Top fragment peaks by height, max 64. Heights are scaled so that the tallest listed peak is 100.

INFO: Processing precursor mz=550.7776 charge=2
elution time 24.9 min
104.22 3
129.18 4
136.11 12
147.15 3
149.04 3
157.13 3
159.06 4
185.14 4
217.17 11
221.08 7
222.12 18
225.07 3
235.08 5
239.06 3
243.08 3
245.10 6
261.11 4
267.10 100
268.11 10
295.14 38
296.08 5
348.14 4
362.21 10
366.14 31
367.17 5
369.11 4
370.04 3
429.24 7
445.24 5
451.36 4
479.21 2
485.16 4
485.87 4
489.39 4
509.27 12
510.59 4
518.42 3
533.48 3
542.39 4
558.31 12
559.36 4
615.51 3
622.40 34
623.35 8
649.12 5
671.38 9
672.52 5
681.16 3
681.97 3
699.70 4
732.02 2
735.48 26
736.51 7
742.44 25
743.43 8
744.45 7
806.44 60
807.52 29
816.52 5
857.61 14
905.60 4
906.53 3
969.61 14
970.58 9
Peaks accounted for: 267.10: a2, 806.44: y8, 295.14: b2, 622.40: y6, 366.14: b3, 807.52: y8 13C, 735.48: y7, 969.61: y9, 509.27: y5, 136.11: imm. Y, 362.21: y4, 970.58: y9 13C, 623.35: y6 13C, 736.51: y7 13C, 367.17: b3 13C, 261.11: y3, 129.18: y1-H2O, 451.36: a4, 348.14: b3-H2O, 147.15: y1, 243.08: y3-H2O, 479.21: b4
Interpretation: MYAIIM[Oxidation]TGGK, 99%
Modifications: oxidation on M6
Calculated monoisotopic mass: 1099.5406 Da
Source protein: Large ribosomal subunit protein bL21 (rplU, B8I176)
Residues: 1-10
Measured neutral mass: 1099.541 Da

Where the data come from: Sample conditions: organism: Ruminiclostridium cellulolyticum + Desulfovibrio vulgaris + Methanospirillum hungatei + Methanosaeta concilii; strain: H10 + Hildenborough + JF-1 + GP6; material: cells (quad-culture cell pellet); medium: modified VM medium with 10 g/L cellulose. Digestion enzyme: trypsin. The mass spectrometer used was LTQ Orbitrap Elite, with HCD as the fragmentation method. Fragment tolerance: 0.5 m/z.